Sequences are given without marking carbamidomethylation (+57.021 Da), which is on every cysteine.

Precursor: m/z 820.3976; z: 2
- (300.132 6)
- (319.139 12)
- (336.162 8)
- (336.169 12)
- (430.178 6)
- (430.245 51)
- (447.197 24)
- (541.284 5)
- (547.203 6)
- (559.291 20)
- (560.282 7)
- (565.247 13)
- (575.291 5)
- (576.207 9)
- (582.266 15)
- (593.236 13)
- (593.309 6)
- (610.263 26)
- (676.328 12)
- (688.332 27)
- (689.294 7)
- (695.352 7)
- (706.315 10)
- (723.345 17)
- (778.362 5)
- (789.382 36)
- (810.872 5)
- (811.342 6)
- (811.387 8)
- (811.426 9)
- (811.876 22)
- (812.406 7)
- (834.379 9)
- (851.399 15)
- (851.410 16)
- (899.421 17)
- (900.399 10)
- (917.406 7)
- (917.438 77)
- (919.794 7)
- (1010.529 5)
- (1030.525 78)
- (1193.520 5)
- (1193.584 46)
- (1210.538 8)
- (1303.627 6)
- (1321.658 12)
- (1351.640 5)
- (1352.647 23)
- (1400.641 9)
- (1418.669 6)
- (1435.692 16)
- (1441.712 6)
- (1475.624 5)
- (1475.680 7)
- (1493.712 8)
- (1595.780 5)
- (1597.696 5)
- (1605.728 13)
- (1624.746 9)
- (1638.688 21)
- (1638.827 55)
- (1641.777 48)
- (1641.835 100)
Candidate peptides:
1. FGNQYLQTEEPWK (confidence 0.99)
Theoretical neutral mass: 1638.7678 Da; Protein: Methionine--tRNA ligase (metG, A0A3M7LAG3); Location: 452-464; Measured neutral mass: 1638.781 Da
Fragment ions: internal GNQ (300.132) | b3+ (319.139) | b4-NH3+ (430.178) | y3+ (430.245) | b4+ (447.197) | y4-H2O+ (541.284) | y4+ (559.291) | a5+ (582.266) | b5-NH3+ (593.236) | b5+ (610.263) | y5+ (688.332) | a6+ (695.352) | b6-NH3+ (706.315) | b6+ (723.345) | y6+ (789.382) | precursor-H2O++ (811.387) | precursor-NH3++ (811.876) | b7-NH3+ (834.379) | b7+ (851.410) | y7-H2O+ (899.421) | y7-NH3+ (900.399) | y7+ (917.438) | y8+ (1030.525) | b10-NH3+ (1193.520) | y9+ (1193.584) | b10+ (1210.538) | y10-H2O+ (1303.627) | y10+ (1321.658) | y11-NH3+ (1418.669) | y11+ (1435.692) | b12-H2O+ (1475.680)

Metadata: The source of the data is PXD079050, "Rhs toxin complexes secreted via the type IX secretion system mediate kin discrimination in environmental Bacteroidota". Species sampled: Chryseobacterium nematophagum. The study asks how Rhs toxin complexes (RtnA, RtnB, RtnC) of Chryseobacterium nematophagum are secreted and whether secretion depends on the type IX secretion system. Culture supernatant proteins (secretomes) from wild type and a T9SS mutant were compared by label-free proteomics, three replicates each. Proteins were cut into peptides with trypsin. MS instrument: timsTOF HT.